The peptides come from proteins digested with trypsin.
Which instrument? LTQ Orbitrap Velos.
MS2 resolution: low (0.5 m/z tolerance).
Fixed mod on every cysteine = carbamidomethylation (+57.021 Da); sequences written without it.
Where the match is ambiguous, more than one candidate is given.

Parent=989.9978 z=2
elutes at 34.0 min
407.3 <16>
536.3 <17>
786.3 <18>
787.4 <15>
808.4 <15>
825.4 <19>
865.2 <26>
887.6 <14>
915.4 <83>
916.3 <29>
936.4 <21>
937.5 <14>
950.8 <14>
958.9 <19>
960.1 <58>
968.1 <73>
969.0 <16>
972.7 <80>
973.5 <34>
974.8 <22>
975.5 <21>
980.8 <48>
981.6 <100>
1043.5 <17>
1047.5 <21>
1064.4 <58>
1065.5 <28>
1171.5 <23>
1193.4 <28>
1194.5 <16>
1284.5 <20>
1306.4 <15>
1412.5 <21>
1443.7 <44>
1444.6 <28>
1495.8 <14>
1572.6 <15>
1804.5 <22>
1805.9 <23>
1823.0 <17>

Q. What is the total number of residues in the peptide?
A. Number of residues: 15.

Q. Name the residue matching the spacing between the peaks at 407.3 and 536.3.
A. The gap comes to 129.0. The residue that fits is glutamate (E), residue mass 129.0.

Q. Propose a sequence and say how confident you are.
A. {"SYREHIEQQIQTYQR": "high"}

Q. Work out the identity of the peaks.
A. 808.4 [y6], 936.4 [y7], 1064.4 [y8], 1193.4 [y9], 1306.4 [y10], 1443.7 [y11], 1572.6 [y12], 865.2 [y13++], 407.3 [b3], 536.3 [b4], 786.3 [b6], 915.4 [b7], 1043.5 [b8], 1171.5 [b9], 1284.5 [b10], 1412.5 [b11], 1804.5 [b14], 1047.5 [y8-NH3], 980.8 [precursor-H2O++], 916.3 [b7 iso1], 937.5 [y7 iso1], 1065.5 [y8 iso1], 1194.5 [y9 iso1], 1444.6 [y11 iso1]

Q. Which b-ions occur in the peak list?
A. b3, b4, b6, b7, b8, b9, b10, b11 and b14.

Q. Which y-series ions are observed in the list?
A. y6, y7, y8, y9, y10, y11, y12 and y13.

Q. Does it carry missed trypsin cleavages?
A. Missed cleavages: 1; C-terminal to R3.

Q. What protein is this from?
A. Exocyst complex component 7 (EXOC7, Q9UPT5), residues 607 to 621.